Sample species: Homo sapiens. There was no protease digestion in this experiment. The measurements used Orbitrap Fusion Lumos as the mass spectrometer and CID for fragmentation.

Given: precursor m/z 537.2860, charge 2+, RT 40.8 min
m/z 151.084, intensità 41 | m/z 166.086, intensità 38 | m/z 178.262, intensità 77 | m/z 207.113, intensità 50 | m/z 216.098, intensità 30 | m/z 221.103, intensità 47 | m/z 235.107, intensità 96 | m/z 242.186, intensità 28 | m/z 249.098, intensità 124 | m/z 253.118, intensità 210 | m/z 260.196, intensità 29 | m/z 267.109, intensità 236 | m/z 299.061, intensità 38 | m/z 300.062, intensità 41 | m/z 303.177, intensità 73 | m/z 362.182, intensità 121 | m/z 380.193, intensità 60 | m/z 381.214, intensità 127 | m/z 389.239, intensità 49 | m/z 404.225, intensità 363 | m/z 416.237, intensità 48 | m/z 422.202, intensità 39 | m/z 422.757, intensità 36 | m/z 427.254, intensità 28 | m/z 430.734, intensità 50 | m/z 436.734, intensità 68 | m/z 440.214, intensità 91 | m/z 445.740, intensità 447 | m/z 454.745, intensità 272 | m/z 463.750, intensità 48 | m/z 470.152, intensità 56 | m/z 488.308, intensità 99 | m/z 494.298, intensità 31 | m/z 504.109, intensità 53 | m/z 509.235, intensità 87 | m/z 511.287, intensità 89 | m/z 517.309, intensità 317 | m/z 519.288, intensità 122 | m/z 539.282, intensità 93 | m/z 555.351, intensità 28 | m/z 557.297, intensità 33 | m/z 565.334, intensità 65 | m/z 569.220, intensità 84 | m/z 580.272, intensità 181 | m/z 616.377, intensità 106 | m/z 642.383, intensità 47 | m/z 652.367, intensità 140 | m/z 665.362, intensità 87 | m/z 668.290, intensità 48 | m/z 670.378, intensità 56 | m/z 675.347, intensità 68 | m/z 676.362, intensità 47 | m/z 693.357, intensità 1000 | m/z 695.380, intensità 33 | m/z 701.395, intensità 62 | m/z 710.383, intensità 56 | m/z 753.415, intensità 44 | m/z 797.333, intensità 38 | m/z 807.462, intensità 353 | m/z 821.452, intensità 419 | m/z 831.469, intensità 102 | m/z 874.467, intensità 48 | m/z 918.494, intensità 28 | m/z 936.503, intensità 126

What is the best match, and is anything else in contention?
  HEIEALKSF (99%)

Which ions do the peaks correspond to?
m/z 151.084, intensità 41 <n/a> | m/z 166.086, intensità 38 <y1> | m/z 178.262, intensità 77 <n/a> | m/z 207.113, intensità 50 <n/a> | m/z 216.098, intensità 30 <n/a> | m/z 221.103, intensità 47 <n/a> | m/z 235.107, intensità 96 <y2-H2O> | m/z 242.186, intensità 28 <int LK> | m/z 249.098, intensità 124 <b2-H2O> | m/z 253.118, intensità 210 <y2> | m/z 260.196, intensità 29 <n/a> | m/z 267.109, intensità 236 <b2> | m/z 299.061, intensità 38 <n/a> | m/z 300.062, intensità 41 <n/a> | m/z 303.177, intensità 73 <n/a> | m/z 362.182, intensità 121 <b3-H2O> | m/z 380.193, intensità 60 <b3> | m/z 381.214, intensità 127 <y3> | m/z 389.239, intensità 49 <n/a> | m/z 404.225, intensità 363 <n/a> | m/z 416.237, intensità 48 <n/a> | m/z 422.202, intensità 39 <n/a> | m/z 422.757, intensità 36 <n/a> | m/z 427.254, intensità 28 <int IEAL> | m/z 430.734, intensità 50 <n/a> | m/z 436.734, intensità 68 <n/a> | m/z 440.214, intensità 91 <n/a> | m/z 445.740, intensità 447 <b8-H2O++> | m/z 454.745, intensità 272 <b8++> | m/z 463.750, intensità 48 <n/a> | m/z 470.152, intensità 56 <n/a> | m/z 488.308, intensità 99 <n/a> | m/z 494.298, intensità 31 <y4> | m/z 504.109, intensità 53 <n/a> | m/z 509.235, intensità 87 <b4> | m/z 511.287, intensità 89 <n/a> | m/z 517.309, intensità 317 <n/a> | m/z 519.288, intensità 122 <n/a> | m/z 539.282, intensità 93 <n/a> | m/z 555.351, intensità 28 <n/a> | m/z 557.297, intensità 33 <n/a> | m/z 565.334, intensità 65 <y5> | m/z 569.220, intensità 84 <n/a> | m/z 580.272, intensità 181 <b5> | m/z 616.377, intensità 106 <n/a> | m/z 642.383, intensità 47 <n/a> | m/z 652.367, intensità 140 <n/a> | m/z 665.362, intensità 87 <a6> | m/z 668.290, intensità 48 <n/a> | m/z 670.378, intensità 56 <n/a> | m/z 675.347, intensità 68 <b6-H2O> | m/z 676.362, intensità 47 <y6-H2O> | m/z 693.357, intensità 1000 <b6> | m/z 695.380, intensità 33 <n/a> | m/z 701.395, intensità 62 <n/a> | m/z 710.383, intensità 56 <n/a> | m/z 753.415, intensità 44 <n/a> | m/z 797.333, intensità 38 <n/a> | m/z 807.462, intensità 353 <y7> | m/z 821.452, intensità 419 <b7> | m/z 831.469, intensità 102 <n/a> | m/z 874.467, intensità 48 <n/a> | m/z 918.494, intensità 28 <y8-H2O> | m/z 936.503, intensità 126 <y8>

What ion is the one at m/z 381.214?
That peak, m/z 381.214, is y3: the last 3 residues (KSF), charge 1+.

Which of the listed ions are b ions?
b2, b3, b4, b5, b6, b7 and b8.

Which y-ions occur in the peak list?
y1, y2, y3, y4, y5, y7 and y8.

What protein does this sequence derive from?
Nardilysin (NRDC, O43847), residues 1055 to 1063.